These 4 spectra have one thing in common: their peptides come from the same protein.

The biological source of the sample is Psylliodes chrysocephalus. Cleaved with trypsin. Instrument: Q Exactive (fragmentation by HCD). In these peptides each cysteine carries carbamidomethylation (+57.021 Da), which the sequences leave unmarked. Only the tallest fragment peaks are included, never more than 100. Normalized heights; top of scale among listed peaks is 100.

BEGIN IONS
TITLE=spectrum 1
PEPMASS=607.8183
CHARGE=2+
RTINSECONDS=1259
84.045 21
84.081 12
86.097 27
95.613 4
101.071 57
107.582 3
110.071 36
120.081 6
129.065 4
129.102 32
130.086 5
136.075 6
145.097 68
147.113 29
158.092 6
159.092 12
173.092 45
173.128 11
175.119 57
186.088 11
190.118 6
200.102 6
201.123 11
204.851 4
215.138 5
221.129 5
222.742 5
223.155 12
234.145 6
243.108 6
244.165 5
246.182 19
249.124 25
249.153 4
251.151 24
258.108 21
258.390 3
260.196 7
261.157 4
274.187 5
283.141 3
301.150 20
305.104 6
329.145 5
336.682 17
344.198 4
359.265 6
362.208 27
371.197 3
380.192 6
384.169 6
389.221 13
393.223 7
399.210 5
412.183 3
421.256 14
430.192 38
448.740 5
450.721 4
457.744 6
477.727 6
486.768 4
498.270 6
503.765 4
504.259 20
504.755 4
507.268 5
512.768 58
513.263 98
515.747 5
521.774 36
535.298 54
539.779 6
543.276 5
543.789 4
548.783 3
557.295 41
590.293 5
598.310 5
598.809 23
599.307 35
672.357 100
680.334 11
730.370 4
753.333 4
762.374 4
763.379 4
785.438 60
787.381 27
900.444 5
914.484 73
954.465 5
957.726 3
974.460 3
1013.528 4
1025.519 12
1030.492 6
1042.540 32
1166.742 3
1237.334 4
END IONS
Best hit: TAQELHNFVR
Probability correct: 0.99
Peaks accounted for: 84.045 is imm E-18, 86.097 is imm L/I, 101.071 is imm Q, 110.071 is imm H, 120.081 is imm F, 145.097 is a2, 158.092 is y1-17, 173.092 is b2, 175.119 is y1, 200.102 is internal AQ, 223.155 is internal LH-28, 251.151 is internal LH, 258.108 is internal QE, 274.187 is y2, 283.141 is b3-18, 301.150 is b3, 329.145 is internal AQE, 336.682 is y5^2, 380.192 is internal ELH, 393.223 is y6^2, 412.183 is b4-18, 421.256 is y3, 430.192 is b4, 448.740 is y7-18^2, 457.744 is y7^2, 512.768 is y8-18^2, 513.263 is y8-17^2, 521.774 is y8^2, 535.298 is y4, 543.276 is b5, 548.783 is y9-17^2, 557.295 is y9^2, 598.809 is precursor-18^2, 599.307 is precursor-17^2, 672.357 is y5, 680.334 is b6, 785.438 is y6, 914.484 is y7, 1025.519 is y8-17, 1042.540 is y8

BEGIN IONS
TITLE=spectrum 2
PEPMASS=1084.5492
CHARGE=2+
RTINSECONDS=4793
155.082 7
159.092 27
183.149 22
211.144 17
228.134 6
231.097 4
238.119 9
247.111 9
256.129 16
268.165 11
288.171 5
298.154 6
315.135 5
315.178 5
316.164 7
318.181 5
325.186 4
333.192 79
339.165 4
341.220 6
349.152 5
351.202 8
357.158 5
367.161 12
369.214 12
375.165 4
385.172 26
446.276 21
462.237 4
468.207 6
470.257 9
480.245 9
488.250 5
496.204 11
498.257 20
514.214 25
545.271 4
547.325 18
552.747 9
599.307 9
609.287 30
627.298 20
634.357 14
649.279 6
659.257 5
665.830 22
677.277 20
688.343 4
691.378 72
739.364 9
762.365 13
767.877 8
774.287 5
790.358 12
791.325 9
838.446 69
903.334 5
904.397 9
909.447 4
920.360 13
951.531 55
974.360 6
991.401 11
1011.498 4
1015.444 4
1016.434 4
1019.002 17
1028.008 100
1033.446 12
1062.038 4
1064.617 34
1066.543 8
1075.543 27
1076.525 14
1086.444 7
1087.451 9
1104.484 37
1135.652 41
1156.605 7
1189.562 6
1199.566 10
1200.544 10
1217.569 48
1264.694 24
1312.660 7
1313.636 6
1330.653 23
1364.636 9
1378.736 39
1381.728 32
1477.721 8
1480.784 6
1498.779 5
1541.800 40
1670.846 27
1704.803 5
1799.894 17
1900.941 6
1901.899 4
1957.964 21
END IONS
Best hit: LPGTEEYNEALLFGSTLWK
Probability correct: 0.99
Peaks accounted for: 155.082 is internal PG, 159.092 is imm W, 183.149 is a2, 211.144 is b2, 231.097 is internal TE, 238.119 is internal PGT-18, 256.129 is internal PGT, 268.165 is b3, 316.164 is y2-17, 318.181 is internal LFG, 333.192 is y2, 341.220 is a4, 351.202 is b4-18, 369.214 is b4, 385.172 is internal PGTE, 446.276 is y3, 480.245 is b5-18, 488.250 is internal STLW, 498.257 is b5, 514.214 is internal PGTEE, 547.325 is y4, 599.307 is a6, 609.287 is b6-18, 627.298 is b6, 634.357 is y5, 677.277 is internal PGTEEY, 691.378 is y6, 762.365 is a7, 790.358 is b7, 838.446 is y7, 904.397 is b8, 951.531 is y8, 1015.444 is b9-18, 1019.002 is y18-18^2, 1028.008 is y18^2, 1033.446 is b9, 1064.617 is y9, 1075.543 is precursor-18^2, 1087.451 is b10-17, 1104.484 is b10, 1135.652 is y10, 1199.566 is b11-18, 1200.544 is b11-17, 1217.569 is b11, 1264.694 is y11, 1313.636 is b12-17, 1330.653 is b12, 1378.736 is y12, 1477.721 is b13, 1541.800 is y13, 1670.846 is y14, 1704.803 is b16-18, 1799.894 is y15, 1900.941 is y16, 1957.964 is y17

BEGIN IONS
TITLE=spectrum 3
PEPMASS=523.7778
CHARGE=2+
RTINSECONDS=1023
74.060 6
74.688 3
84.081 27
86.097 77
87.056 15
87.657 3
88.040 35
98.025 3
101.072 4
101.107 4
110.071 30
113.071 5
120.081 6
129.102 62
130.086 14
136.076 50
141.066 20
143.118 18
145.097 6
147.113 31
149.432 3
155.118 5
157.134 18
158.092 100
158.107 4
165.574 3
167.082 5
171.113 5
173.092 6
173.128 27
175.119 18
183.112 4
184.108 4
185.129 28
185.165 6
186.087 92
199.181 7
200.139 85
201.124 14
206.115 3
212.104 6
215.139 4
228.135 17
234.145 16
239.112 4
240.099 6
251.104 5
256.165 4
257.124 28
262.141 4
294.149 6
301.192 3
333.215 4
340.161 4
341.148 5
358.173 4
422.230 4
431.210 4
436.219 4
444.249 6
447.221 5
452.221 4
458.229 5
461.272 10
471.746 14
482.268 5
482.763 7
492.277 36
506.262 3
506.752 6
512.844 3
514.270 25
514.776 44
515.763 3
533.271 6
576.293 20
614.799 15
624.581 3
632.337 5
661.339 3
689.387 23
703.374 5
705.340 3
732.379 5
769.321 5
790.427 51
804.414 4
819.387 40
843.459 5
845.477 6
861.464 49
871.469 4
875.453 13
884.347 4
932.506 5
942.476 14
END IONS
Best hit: NAATLDQVSK
Probability correct: 0.99
Peaks accounted for: 74.060 is imm T, 84.081 is imm K-17, 86.097 is imm L/I, 87.056 is a1, 88.040 is imm D, 101.072 is imm Q, 101.107 is imm K, 129.102 is y1-18, 130.086 is y1-17, 145.097 is internal AT-28, 147.113 is y1, 158.092 is a2, 173.092 is internal AT, 186.087 is b2, 200.139 is internal QV-28, 215.139 is internal TL, 228.135 is internal QV, 234.145 is y2, 239.112 is b3-18, 240.099 is b3-17, 257.124 is b3, 333.215 is y3, 340.161 is b4-18, 341.148 is b4-17, 358.173 is b4, 422.230 is y8-18^2, 444.249 is y4-17, 461.272 is y4, 514.776 is precursor-18^2, 576.293 is y5, 689.387 is y6, 790.427 is y7, 843.459 is y8-18, 861.464 is y8, 932.506 is y9

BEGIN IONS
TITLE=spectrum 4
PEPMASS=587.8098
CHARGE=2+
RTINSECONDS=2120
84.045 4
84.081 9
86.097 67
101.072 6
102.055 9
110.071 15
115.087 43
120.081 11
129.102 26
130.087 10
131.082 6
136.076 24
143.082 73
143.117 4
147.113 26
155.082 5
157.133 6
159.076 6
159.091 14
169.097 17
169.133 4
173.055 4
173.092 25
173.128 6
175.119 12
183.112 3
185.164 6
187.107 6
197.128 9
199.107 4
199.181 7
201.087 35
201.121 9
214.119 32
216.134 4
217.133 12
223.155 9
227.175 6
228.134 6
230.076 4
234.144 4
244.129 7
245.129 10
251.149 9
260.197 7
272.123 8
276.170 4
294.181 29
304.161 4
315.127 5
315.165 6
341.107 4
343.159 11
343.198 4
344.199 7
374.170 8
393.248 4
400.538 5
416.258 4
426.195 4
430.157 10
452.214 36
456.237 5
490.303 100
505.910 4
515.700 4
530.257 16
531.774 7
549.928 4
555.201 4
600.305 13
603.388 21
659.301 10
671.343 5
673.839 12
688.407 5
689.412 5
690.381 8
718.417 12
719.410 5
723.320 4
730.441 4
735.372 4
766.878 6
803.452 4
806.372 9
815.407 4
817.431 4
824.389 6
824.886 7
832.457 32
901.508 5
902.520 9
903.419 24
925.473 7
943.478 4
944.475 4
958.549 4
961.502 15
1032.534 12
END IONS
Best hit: AAAENDIPVFK
Probability correct: 0.99
Peaks accounted for: 84.045 is imm E-18, 84.081 is imm K-17, 86.097 is imm L/I, 102.055 is imm E, 115.087 is a2, 120.081 is imm F, 129.102 is y1-18, 130.087 is y1-17, 143.082 is b2, 147.113 is y1, 169.133 is internal PV-28, 173.092 is internal AE-28, 197.128 is internal PV, 201.087 is internal AE, 214.119 is b3, 230.076 is internal ND, 276.170 is y2-18, 294.181 is y2, 315.127 is internal AEN, 315.165 is a4, 343.159 is b4, 344.199 is internal PVF, 393.248 is y3, 430.157 is internal AEND, 490.303 is y4, 555.201 is b6-17, 603.388 is y5, 718.417 is y6, 832.457 is y7, 944.475 is y8-17, 961.502 is y8, 1032.534 is y9
Probably mixed in: DGVPFEPEER, charge 2, m/z 587.77; its peaks: 173.055 is b2, 175.119 is y1, 272.123 is b3, 304.161 is y2, 530.257 is y4, 659.301 is y5, 806.372 is y6, 903.419 is y7

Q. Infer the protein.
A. formyltetrahydrofolate dehydrogenase (PSYICH_LOCUS9566, A0A9P0CWH4).

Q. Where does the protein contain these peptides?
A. AAAENDIPVFK (119-129), TAQELHNFVR (291-300), LPGTEEYNEALLFGSTLWK (314-332), NAATLDQVSK (379-388).

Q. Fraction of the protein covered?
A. They account for 50 of the protein's 539 residues (9%).